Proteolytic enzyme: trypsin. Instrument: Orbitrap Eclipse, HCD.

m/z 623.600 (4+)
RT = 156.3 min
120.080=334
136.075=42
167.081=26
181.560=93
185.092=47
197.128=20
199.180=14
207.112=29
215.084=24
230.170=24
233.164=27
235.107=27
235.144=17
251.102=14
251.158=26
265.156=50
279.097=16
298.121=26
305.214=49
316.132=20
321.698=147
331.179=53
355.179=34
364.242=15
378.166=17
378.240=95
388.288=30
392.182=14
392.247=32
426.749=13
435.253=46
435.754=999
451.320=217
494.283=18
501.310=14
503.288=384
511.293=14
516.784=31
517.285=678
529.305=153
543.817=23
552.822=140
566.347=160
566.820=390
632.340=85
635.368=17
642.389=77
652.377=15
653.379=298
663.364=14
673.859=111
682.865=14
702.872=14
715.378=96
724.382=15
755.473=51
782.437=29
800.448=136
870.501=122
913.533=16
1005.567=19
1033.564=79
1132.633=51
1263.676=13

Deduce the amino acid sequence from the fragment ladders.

A precursor at m/z 623.600 with charge 4+ means a neutral mass of 2490.371 Da.

The y series goes from the C-terminus, and its starting value is water plus a proton (19.018):
y1 451.320: +432.302 = K(+304.21)
y2 566.347: +115.027 = D
y3 653.379: +87.032 = S
y4 800.448: +147.069 = F
y5 913.533: +113.085 = L/I
From the end of the y ladder to the whole peptide (MH+): 1577.85 = residues not identified by this step

The b ladder begins at 1.007 (a proton) and is read from the N-terminus:
b1 392.247: +391.240 = S with the terminal +304.21
b2 529.305: +137.058 = H
b3 642.389: +113.084 = L/I
b4 755.473: +113.084 = L/I
b5 870.501: +115.028 = D
b6 1033.564: +163.063 = Y
b7 1132.633: +99.069 = V
b8 1263.676: +131.043 = M

b 1263.676 plus y 913.533 differs from the neutral mass plus two protons by 315.18 = residues not identified by this step

These steps get as far as [+304.2071]-SHLLDYVM[315.18 Da]LFSDK[+304.2071], leaving the gaps open. Read L as L or I.

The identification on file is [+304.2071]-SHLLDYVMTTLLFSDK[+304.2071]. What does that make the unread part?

- TTL: calculated 315.179, observed 315.18
Total: 2490.369 Da calculated, 2490.371 Da from the precursor.

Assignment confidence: firm, 99%
Interpreted peaks: 451.320 = y1; 566.347 = y2; 653.379 = y3; 800.448 = y4; 913.533 = y5; 392.247 = b1; 529.305 = b2; 265.156 = b2^2; 642.389 = b3; 321.698 = b3^2; 755.473 = b4; 378.240 = b4^2; 870.501 = b5; 435.754 = b5^2; 1033.564 = b6; 517.285 = b6^2; 1132.633 = b7; 566.820 = b7^2; 1263.676 = b8; 632.340 = b8^2; 682.865 = b9^2; 635.368 = y3-H2O; 782.437 = y4-H2O; 511.293 = b2-H2O; 426.749 = b5-H2O^2; 673.859 = b9-H2O^2; 724.382 = b10-H2O^2; 501.310 = a2; 1005.567 = a6; 207.112 = internal FS-CO; 235.107 = internal FS; 251.102 = internal DY-CO; 279.097 = internal DY; 378.166 = internal DYV; 392.182 = internal LDY; 120.080 = Imm-F; 136.075 = Imm-Y; 305.214 = cleaved tag